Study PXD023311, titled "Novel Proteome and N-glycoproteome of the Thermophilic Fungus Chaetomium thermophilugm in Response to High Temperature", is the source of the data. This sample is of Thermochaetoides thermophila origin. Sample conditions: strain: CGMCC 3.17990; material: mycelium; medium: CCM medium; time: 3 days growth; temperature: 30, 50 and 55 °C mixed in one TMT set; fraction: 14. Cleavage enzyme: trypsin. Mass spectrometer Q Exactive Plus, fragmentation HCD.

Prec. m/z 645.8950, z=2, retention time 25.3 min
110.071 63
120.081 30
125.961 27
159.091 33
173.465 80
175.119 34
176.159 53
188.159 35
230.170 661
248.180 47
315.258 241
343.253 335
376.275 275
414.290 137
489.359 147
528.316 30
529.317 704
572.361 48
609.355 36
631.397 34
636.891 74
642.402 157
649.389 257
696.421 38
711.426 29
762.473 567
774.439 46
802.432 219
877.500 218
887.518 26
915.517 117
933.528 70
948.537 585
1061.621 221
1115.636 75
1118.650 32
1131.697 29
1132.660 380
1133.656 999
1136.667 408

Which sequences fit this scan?
[+229.1629]-IADLC[+57.0215]LK[+229.1629] (almost certain, 99%)

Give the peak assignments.
230.170 cleaved tag
315.258 a1
343.253 b1
376.275 y1
414.290 b2
489.359 y2
529.317 b3
636.891 prec-H2O++
642.402 b4
649.389 y3
762.473 y4
774.439 a5
802.432 b5
877.500 y5
887.518 a6
915.517 b6
948.537 y6